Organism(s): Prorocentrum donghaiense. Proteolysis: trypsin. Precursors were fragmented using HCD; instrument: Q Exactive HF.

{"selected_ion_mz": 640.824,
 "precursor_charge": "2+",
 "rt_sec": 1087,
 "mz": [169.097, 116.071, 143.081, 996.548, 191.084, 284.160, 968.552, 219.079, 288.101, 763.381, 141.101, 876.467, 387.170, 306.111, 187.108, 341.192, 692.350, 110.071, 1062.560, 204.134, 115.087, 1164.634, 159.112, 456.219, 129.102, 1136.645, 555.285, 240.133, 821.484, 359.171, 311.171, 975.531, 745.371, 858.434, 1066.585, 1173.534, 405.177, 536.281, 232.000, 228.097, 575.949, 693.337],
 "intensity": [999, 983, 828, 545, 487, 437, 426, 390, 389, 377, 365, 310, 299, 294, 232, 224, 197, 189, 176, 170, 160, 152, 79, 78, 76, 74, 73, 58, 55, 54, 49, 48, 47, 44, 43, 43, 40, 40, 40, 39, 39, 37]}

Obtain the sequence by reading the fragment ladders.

The uncharged mass of the precursor at m/z 640.824 (2+) is 1279.633 Da.

The y ions, taken from the C-terminus, build up from water plus a proton (19.018):
y2 204.134: +185.116 = possibly G + K
y3 341.192: +137.058 = H
y4 456.219: +115.027 = D
y5 555.285: +99.066 = V
y6 692.350: +137.065 = H
y7 763.381: +71.031 = A
y8 876.467: +113.086 = L/I
y9 975.531: +99.064 = V
y10 1062.560: +87.029 = S
Subtracting the last y ion from MH+: 218.08 = possibly A + M(+15.99), or M + S

b series, N-terminal end first, starting from the mass of a proton (1.007):
b2 219.079: +218.072 = possibly A + M(+15.99), or M + S
b3 306.111: +87.032 = S
b4 405.177: +99.066 = V

Result: <gap 218.072>SVLAHVDH<gap 185.116>, incomplete where a mass is shown. Each L may be isoleucine.

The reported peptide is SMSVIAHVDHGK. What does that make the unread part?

218.072 Da is SM, whose residues add up to 218.073.
185.116 Da is GK, whose residues add up to 185.116.
Total: 1279.634 Da calculated, 1279.633 Da from the precursor.

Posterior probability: 99%
Peak assignments: {"y2+": 204.134, "y3+": 341.192, "y4+": 456.219, "y5+": 555.285, "y6+": 692.350, "y7+": 763.381, "y8+": 876.467, "y9+": 975.531, "y10+": 1062.560, "b2+": 219.079, "b3+": 306.111, "b4+": 405.177, "y1-H2O+": 129.102, "y2-NH3+": 187.108, "y7-H2O+": 745.371, "b3-H2O+": 288.101, "b4-H2O+": 387.170, "a2+": 191.084, "imm(H)": 110.071}